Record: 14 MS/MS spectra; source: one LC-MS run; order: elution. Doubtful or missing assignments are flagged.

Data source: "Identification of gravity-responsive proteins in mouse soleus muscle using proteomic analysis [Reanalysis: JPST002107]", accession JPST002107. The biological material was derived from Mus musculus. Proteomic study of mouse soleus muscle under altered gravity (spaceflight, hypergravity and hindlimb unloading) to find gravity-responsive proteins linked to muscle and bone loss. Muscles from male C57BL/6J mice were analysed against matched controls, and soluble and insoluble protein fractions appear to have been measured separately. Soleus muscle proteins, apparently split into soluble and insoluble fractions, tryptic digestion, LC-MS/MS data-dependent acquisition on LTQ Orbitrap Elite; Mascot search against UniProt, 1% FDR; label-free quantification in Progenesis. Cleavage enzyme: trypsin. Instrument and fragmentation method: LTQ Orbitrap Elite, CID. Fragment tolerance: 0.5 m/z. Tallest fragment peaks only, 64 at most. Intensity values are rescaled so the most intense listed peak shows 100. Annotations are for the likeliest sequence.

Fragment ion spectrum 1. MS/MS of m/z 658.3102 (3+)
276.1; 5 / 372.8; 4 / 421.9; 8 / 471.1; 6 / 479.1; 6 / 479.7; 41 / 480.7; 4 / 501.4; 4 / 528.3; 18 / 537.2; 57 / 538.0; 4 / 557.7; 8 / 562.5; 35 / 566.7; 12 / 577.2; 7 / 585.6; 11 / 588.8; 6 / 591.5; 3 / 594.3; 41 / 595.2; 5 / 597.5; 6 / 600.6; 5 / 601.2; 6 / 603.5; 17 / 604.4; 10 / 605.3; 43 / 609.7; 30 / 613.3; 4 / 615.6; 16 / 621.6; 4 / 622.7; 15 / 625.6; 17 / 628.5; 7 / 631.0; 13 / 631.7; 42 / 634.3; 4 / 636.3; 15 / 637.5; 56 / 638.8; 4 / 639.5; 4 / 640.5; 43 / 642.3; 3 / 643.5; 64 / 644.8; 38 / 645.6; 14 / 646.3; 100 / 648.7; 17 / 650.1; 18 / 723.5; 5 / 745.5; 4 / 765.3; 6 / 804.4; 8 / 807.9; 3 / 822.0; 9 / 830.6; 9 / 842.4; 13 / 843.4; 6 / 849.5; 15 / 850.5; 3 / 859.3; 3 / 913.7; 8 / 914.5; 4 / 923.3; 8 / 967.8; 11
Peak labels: 276.1 (y2), 421.9 (y8++), 528.3 (b14+++), 566.7 (b9++ or b15+++), 577.2 (y5), 585.6 (y11++), 745.5 (y7), 804.4 (b6), 822.0 (y15-H2O++), 842.4 (y8), 843.4 (y8 isotope), 849.5 (b15++)
Top hit: (+57.02)-RVEC(+57.02)SDQKAPPAGEDTR (unlikely, 20%) or RVEC(+57.02)SD(+57.02)QKAPPAGEDTR (unlikely, 10%) or RVE(+57.02)C(+57.02)SDQKAPPAGEDTR (unlikely, 10%)
The site of the modification is ambiguous.
Precursor neutral mass: 1971.909 Da

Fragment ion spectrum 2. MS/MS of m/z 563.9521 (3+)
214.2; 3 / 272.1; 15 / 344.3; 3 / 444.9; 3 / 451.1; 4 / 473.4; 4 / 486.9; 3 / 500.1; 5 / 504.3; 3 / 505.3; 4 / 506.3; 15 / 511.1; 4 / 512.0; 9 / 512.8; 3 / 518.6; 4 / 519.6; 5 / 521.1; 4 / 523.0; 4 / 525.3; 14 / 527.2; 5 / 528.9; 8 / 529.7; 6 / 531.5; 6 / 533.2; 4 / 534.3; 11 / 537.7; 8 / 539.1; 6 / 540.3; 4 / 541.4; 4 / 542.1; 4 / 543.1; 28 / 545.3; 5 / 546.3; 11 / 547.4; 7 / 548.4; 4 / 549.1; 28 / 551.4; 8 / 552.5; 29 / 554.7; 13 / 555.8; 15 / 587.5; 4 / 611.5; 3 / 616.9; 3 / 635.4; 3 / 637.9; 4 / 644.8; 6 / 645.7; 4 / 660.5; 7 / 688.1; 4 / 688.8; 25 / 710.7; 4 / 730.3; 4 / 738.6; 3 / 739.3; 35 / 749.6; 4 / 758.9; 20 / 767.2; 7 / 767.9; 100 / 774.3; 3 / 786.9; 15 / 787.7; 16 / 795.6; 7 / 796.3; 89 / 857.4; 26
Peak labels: no assignments
Top hit: unknown
Precursor neutral mass: 1688.834 Da

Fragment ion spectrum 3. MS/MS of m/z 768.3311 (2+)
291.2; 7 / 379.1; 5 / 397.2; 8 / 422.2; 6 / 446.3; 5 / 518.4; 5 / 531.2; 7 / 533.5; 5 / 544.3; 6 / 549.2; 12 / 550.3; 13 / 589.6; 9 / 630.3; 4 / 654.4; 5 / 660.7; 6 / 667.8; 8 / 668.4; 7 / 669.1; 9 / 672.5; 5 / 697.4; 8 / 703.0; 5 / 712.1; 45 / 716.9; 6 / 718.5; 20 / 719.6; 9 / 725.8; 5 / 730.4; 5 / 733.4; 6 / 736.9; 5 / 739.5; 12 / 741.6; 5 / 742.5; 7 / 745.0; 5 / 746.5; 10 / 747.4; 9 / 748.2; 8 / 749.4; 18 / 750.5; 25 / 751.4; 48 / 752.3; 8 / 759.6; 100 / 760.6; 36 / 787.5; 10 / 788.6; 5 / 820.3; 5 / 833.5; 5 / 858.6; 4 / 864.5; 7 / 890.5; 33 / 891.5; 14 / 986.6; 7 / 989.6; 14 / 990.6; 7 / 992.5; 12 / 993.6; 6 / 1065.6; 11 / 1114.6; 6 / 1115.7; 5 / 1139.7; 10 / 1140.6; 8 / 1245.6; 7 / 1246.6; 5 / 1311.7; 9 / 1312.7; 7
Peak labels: no assignments
Top hit: no confident match
Precursor neutral mass: 1534.648 Da

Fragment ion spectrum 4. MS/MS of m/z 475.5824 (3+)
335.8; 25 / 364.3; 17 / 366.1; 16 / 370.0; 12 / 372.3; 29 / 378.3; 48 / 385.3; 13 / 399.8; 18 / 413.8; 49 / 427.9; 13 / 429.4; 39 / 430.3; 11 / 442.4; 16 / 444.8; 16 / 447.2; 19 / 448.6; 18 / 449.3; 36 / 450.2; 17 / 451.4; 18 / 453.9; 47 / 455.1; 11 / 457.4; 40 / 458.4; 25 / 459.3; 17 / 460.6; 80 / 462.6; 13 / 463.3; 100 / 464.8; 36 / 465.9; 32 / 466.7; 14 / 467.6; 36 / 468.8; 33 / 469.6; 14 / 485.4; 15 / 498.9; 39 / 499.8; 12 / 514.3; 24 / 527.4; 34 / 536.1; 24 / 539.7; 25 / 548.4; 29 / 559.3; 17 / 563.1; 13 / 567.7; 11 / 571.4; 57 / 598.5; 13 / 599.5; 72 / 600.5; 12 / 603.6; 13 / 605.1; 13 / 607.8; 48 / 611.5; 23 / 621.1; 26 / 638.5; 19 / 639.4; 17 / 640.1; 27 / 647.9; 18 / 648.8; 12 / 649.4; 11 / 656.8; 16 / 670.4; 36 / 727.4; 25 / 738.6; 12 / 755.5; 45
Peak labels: 335.8 (b6++), 364.3 (b7++), 372.3 (y3), 378.3 (y7++), 413.8 (b8++), 427.9 (y8++), 485.4 (y4), 527.4 (b10++), 571.4 (b5), 599.5 (y5), 600.5 (y5 isotope), 640.1 (b12++ or y12-H2O++), 670.4 (b6), 727.4 (b7), 755.5 (y7)
Top hit: (+57.02)-AHSSMVGVNLPQK (possible, 50%) or AH(+57.02)SSMVGVNLPQK (unlikely, 15%)
The site of the modification is ambiguous.
Precursor neutral mass: 1423.725 Da

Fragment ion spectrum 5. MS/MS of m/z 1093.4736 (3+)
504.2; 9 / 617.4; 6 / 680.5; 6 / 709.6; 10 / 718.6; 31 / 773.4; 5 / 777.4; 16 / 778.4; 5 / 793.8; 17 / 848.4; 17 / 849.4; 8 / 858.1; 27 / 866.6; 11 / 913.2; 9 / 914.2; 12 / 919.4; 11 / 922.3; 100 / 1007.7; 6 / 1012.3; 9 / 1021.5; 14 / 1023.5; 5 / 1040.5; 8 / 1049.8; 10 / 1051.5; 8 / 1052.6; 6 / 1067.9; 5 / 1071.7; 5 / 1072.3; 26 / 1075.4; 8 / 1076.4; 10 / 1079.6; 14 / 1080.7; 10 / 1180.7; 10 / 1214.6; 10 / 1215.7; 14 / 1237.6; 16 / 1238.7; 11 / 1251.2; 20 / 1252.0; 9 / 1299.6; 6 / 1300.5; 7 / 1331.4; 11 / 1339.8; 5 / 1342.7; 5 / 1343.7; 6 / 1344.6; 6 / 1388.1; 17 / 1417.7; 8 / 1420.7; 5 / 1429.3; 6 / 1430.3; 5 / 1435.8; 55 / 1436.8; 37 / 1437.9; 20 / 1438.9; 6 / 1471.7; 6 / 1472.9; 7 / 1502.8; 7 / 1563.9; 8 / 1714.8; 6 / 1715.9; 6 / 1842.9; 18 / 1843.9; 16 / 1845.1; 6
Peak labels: 504.2 (y5), 617.4 (y6), 680.5 (b7), 718.6 (y14++), 777.4 (y7), 778.4 (y7 isotope), 793.8 (b14++), 848.4 (y8), 849.4 (y8 isotope), 858.1 (b15++), 913.2 (b16-H2O++), 919.4 (y9), 922.3 (b16++), 1007.7 (y27+++), 1012.3 (b18-H2O++), 1049.8 (b19++), 1051.5 (b10), 1052.6 (b10 isotope), 1079.6 (y10), 1080.7 (y10 isotope), 1180.7 (y11), 1214.6 (b11), 1215.7 (b22++), 1237.6 (y12), 1238.7 (y12 isotope), 1251.2 (b23++), 1299.6 (y23++), 1331.4 (b24++), 1343.7 (b12), 1344.6 (b12 isotope), 1417.7 (y14-H2O), 1429.3 (b26-H2O++), 1435.8 (y14), 1436.8 (y14 isotope), 1471.7 (b13), 1472.9 (b13 isotope), 1563.9 (y15), 1714.8 (b15), 1715.9 (b15 isotope), 1842.9 (b16), 1843.9 (b16 isotope)
Top hit: AADAHVDAHYYEQNEQPTGTC(+57.02)AAC(+57.02)ITGGNR isolated at M+1 (likely, 65%) or AADAHVDAHYYEQN(+0.98)EQPTGTC(+57.02)AAC(+57.02)ITGGNR (unlikely, 15%) or AADAHVDAHYYEQ(+0.98)NEQPTGTC(+57.02)AAC(+57.02)ITGGNR (unlikely, 5%)
Precursor neutral mass: 3277.399 Da (M+1 peak)

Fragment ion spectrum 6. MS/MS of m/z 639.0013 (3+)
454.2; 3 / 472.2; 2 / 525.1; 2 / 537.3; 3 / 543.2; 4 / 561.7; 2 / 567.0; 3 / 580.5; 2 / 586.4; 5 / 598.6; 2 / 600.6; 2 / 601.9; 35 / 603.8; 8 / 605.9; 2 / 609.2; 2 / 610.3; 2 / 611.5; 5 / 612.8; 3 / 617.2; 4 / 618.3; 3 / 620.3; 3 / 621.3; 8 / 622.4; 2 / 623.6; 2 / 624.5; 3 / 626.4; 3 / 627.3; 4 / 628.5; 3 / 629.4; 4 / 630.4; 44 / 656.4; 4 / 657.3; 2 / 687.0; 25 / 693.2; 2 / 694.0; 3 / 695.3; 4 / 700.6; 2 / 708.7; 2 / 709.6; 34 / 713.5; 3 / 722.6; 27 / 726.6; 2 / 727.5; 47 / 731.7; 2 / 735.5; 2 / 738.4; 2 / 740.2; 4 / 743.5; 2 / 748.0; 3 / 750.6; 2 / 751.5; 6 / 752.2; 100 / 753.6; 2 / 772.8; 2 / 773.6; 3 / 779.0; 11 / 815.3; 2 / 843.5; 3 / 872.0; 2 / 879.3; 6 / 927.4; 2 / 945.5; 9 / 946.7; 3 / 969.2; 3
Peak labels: 472.2 (b5), 543.2 (b6), 601.9 (y10++), 630.4 (y11++), 656.4 (b7), 687.0 (y12++), 722.6 (y13++), 779.0 (y14++)
Top hit: ASAELALGENNEVLK(+57.02)SGR (possible, 55%) or ASAELALGENNE(+57.02)VLKSGR (unlikely, 15%)
The site of the modification is ambiguous.
Precursor neutral mass: 1913.982 Da

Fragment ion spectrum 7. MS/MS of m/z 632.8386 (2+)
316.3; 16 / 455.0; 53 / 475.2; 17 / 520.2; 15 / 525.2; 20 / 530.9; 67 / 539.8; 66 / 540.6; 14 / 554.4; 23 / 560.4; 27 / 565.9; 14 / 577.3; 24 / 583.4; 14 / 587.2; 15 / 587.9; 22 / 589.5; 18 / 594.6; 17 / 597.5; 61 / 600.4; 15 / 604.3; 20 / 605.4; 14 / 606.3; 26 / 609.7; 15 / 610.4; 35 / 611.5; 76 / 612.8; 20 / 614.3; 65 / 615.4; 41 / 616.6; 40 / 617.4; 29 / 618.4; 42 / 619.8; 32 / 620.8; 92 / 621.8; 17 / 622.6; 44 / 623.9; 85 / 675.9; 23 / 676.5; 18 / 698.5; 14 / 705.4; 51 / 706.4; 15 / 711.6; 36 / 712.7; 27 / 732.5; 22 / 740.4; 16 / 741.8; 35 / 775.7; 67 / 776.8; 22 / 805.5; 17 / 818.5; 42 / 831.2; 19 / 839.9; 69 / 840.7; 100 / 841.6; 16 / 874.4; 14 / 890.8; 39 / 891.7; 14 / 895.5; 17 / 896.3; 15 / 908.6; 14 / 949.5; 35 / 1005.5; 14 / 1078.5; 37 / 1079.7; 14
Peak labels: 316.3 (b3), 520.2 (y4), 539.8 (y8++), 589.5 (y9++), 623.9 (precursor-H2O++), 705.4 (y5), 706.4 (y5 isotope), 818.5 (y6), 874.4 (b7), 949.5 (y7), 1005.5 (b8), 1078.5 (y8), 1079.7 (y8 isotope)
Top hit: SVEMLK(+57.02)EMIK (possible, 45%) or SVEMLKE(+57.02)MIK (unlikely, 20%) or SVEMLKEM(+57.02)IK (unlikely, 10%)
The site of the modification is ambiguous.
Precursor neutral mass: 1263.663 Da

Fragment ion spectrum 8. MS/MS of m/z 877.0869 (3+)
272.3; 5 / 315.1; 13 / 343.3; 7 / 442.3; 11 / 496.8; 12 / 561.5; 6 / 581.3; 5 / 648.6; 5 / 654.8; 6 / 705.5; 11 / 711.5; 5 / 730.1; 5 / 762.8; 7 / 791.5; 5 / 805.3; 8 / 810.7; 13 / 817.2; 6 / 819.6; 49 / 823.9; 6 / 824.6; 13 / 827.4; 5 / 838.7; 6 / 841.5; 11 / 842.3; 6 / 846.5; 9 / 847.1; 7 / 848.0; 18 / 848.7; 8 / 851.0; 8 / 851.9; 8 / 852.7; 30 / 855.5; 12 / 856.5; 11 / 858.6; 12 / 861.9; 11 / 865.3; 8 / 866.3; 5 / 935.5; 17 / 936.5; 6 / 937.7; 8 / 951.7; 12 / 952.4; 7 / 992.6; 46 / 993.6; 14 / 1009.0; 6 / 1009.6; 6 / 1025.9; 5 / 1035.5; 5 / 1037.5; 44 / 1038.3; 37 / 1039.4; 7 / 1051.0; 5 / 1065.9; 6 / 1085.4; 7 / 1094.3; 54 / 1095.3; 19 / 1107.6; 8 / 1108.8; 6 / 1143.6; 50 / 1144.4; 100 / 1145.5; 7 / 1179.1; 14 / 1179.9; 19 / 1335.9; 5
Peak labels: no assignments
Top hit: no peptide assigned
Precursor neutral mass: 2628.239 Da

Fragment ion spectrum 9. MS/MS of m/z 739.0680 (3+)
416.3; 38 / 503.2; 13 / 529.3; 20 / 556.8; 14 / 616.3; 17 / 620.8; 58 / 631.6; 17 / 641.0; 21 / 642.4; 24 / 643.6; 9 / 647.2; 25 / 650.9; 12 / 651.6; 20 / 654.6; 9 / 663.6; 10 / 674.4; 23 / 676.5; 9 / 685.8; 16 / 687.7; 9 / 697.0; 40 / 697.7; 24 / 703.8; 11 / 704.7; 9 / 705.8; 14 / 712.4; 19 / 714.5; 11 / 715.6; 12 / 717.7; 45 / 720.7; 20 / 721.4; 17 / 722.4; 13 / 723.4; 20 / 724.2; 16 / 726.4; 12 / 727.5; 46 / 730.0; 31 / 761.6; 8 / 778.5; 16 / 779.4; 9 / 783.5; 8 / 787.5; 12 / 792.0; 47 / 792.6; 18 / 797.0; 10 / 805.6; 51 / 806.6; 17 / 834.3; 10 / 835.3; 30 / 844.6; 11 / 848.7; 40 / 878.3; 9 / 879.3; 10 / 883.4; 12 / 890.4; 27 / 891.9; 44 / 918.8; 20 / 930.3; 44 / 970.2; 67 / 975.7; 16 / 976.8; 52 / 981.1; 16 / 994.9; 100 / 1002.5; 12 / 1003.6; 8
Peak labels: 416.3 (y4), 503.2 (b4-NH3), 529.3 (y5), 556.8 (y9++), 616.3 (b5-NH3), 620.8 (y10++ or y15+++), 642.4 (y6), 643.6 (y6 isotope), 787.5 (b12++ or y7-H2O), 792.0 (y13++), 805.6 (y7), 806.6 (y7 isotope), 848.7 (y14++), 930.3 (y15++), 994.9 (y16++)
Top hit: QVEYLVNEKH(+57.02)IYLLPSGR (likely, 65%) or QVEYLVNEK(+57.02)HIYLLPSGR (unlikely, 10%)
The site of the modification is ambiguous.
Precursor neutral mass: 2214.182 Da

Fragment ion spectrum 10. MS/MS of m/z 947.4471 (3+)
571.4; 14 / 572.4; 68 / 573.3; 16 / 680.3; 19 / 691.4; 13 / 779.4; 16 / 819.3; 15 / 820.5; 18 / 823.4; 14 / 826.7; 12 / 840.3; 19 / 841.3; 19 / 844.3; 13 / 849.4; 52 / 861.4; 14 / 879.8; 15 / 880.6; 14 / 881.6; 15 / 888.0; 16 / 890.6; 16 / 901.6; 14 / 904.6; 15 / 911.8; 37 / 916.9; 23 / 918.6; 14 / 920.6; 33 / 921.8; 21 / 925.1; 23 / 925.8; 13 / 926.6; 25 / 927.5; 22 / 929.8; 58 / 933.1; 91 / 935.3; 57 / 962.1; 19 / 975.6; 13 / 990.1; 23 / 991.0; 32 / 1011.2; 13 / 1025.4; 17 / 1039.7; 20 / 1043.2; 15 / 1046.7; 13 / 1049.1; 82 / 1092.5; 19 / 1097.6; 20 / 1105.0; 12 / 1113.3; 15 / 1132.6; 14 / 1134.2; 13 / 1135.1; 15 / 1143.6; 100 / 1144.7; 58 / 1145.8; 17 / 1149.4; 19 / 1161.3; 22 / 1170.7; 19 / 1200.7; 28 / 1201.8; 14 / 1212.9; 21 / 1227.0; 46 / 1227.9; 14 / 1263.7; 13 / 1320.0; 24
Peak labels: 572.4 (y11++), 691.4 (y6), 849.4 (b14++), 861.4 (b8), 904.6 (y8), 916.9 (y16++), 975.6 (y9), 1046.7 (y10), 1143.6 (y11), 1144.7 (y11 isotope), 1161.3 (y20++)
Top hit: GSNTC(+57.02)ELVFEDC(+57.02)K(+58.01)VPAANVLSQESK (unlikely, 30%)
Precursor neutral mass: 2839.319 Da

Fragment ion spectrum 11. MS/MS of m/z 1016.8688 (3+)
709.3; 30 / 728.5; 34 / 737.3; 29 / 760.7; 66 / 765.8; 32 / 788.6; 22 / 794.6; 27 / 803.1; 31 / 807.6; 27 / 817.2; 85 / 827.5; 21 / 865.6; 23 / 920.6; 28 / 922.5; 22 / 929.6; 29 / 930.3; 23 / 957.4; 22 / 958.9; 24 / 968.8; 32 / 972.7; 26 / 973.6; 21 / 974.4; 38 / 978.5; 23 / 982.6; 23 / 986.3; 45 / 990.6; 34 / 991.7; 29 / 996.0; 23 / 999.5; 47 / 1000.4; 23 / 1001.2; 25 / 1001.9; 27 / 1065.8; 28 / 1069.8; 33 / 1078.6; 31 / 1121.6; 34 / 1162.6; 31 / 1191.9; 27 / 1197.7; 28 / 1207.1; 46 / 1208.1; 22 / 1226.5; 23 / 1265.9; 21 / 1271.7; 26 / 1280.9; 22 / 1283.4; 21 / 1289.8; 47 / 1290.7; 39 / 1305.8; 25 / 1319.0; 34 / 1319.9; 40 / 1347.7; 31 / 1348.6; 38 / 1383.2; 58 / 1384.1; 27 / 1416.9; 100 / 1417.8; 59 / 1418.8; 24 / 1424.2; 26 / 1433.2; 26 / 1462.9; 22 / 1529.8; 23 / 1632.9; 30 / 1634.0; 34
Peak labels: 760.7 (b15++), 765.8 (y15++), 807.6 (y7), 817.2 (b16++), 865.6 (b17++), 920.6 (y8), 922.5 (y28+++), 929.6 (b19++), 982.6 (b10), 986.3 (b20++), 1069.8 (y21++), 1078.6 (y10), 1121.6 (b23++), 1162.6 (y23++), 1191.9 (y11), 1197.7 (y24++), 1271.7 (b13-H2O), 1289.8 (b13 or y26++), 1319.9 (y13), 1416.9 (y14), 1417.8 (y14 isotope), 1529.8 (y15), 1632.9 (b16), 1634.0 (b16 isotope)
Top hit: (+57.02)-KVADALANAAGHLDDLPGALSALSDLHAHK (possible, 50%) or K(+57.02)VADALANAAGHLDDLPGALSALSDLHAHK (unlikely, 15%) or KVAD(+57.02)ALANAAGHLDDLPGALSALSDLHAHK (unlikely, 5%)
The site of the modification is ambiguous.
Precursor neutral mass: 3047.585 Da

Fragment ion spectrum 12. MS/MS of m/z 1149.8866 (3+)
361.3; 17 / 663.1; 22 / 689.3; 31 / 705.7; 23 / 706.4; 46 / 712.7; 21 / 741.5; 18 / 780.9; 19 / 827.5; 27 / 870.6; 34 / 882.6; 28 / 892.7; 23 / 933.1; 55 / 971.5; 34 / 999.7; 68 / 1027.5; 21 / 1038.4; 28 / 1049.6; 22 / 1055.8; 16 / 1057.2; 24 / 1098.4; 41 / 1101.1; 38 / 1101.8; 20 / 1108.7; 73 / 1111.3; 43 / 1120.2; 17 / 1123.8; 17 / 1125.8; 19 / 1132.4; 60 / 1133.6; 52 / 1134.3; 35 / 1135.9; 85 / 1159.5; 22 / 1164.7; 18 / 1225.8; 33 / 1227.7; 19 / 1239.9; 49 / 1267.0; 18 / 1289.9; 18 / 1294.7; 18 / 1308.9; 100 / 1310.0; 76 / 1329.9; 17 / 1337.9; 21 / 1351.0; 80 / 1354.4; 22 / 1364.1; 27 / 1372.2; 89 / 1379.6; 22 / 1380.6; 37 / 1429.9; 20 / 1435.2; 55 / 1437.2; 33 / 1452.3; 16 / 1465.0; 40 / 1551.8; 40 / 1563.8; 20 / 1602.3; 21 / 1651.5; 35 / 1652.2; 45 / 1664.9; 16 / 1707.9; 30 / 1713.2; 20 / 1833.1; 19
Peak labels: 689.3 (b6-NH3), 706.4 (b6), 741.5 (y6), 870.6 (y7), 882.6 (b8-H2O or y23+++), 892.7 (y15++), 933.1 (b17++), 971.5 (b9), 999.7 (y8), 1159.5 (y20++), 1289.9 (b23++), 1294.7 (b11), 1308.9 (y11), 1310.0 (y11 isotope), 1354.4 (b24++), 1372.2 (y24++), 1551.8 (b14), 1651.5 (b29++), 1664.9 (b15), 1713.2 (y14)
Top hit: C(+57.02)C(+57.02)AEANPPAC(+57.02)YGTVLAEFQPLVEEPK(+43.01)NLVK (probable, 90%)
PTMs: carbamidomethylation on C1, carbamidomethylation on C2, carbamidomethylation on C10 and carbamylation on K26; Intensity explained: 37%; Cleavages seen: 13 of 29; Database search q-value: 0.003; Precursor neutral mass: 3446.638 Da

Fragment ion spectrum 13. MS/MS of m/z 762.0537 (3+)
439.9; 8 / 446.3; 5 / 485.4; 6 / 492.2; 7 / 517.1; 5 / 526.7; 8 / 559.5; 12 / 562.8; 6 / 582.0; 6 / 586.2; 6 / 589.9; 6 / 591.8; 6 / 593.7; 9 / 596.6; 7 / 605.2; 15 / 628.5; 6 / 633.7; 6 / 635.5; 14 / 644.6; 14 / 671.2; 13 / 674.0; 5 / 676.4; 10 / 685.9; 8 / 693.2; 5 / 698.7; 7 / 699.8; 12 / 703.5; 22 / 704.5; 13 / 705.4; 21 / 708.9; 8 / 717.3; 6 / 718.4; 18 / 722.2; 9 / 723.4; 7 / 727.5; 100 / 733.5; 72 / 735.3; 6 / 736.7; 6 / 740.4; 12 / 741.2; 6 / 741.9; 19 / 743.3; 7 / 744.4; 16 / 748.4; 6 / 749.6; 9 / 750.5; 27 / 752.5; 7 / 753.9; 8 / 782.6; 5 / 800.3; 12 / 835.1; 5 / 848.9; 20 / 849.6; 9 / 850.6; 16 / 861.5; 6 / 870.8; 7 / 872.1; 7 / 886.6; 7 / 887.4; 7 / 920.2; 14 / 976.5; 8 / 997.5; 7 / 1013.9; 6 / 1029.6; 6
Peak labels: 446.3 (y4), 593.7 (b11++), 635.5 (b12-H2O++), 644.6 (b12++), 703.5 (y7), 704.5 (y7 isotope), 835.1 (b15++), 850.6 (y8), 920.2 (b17++), 976.5 (b18++), 997.5 (y9)
Top hit: (+57.02)-IKVGDPAEDFGTFFSAVIDAK (unlikely, 30%) or IKVGDPAE(+57.02)DFGTFFSAVIDAK (unlikely, 15%) or IK(+57.02)VGDPAEDFGTFFSAVIDAK (unlikely, 10%) or IKVGDPAED(+57.02)FGTFFSAVIDAK (unlikely, 10%)
The site of the modification is ambiguous.
Precursor neutral mass: 2283.139 Da

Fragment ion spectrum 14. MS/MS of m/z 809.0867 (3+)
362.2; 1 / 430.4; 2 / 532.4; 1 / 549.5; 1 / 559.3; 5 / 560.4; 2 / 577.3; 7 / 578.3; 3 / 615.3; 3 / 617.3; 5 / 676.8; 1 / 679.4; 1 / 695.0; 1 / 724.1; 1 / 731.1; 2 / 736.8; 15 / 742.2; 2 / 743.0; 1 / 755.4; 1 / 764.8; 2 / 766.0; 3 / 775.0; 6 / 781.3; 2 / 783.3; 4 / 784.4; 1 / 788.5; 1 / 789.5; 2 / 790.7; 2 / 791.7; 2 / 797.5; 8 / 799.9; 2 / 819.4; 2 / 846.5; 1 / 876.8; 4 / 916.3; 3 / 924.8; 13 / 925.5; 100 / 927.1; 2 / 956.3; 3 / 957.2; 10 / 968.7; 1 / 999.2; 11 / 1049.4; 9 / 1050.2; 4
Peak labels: no assignments
Top hit: no peptide assigned
Precursor neutral mass: 2424.238 Da